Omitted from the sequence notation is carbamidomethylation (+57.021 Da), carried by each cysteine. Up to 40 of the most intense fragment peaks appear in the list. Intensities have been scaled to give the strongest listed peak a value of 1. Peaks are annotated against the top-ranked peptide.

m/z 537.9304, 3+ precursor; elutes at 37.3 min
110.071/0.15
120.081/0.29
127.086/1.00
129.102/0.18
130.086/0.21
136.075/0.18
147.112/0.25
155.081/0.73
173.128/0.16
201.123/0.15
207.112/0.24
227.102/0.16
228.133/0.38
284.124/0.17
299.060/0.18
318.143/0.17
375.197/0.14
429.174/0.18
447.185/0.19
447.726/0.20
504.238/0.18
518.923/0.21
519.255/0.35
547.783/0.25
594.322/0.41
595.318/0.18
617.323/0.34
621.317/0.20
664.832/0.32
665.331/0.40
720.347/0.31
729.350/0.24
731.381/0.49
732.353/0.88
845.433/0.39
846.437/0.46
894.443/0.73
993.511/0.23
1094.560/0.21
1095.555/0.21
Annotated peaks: y_1 = 147.112, y_5 = 594.322, y_6 = 731.381, y_7 = 894.443, y_7^2 = 447.726, y_8 = 993.511, y_9 = 1094.560, y_9^2 = 547.783, y_10^2 = 621.317, y_11^2 = 664.832, y_12^2 = 729.350, y_13^3 = 518.923, b_2 = 155.081, b_3 = 284.124, y_1-18 = 129.102, y_1-17 = 130.086, y_12-18^2 = 720.347, a_2 = 127.086, internal-TV-28 = 173.128, internal-TV = 201.123, internal-PE = 227.102, immonium H = 110.071, immonium F = 120.081, immonium Y = 136.075, y_13^3 iso1 = 519.255, y_11^2 iso1 = 665.331, y_9 iso1 = 1095.555
Candidate: GPESFTVYHYNGLK
Estimated probability: 99%
Lower-ranked matches: none
Mods: none
Molecular formula: C75H106N18O22
Error: -2.2 ppm
Matched intensity: 68%
Cleavages seen: 10 of 13
Source protein: Ubiquitin carboxyl-terminal hydrolase MINDY-3 (MINDY3, Q9H8M7)
Protein positions: 376-389
Species: Homo sapiens
Observed mass: 1610.769 Da
Order not fixed by the main ion series: Y10-L13

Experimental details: Sample from Homo sapiens. Fragmented by HCD.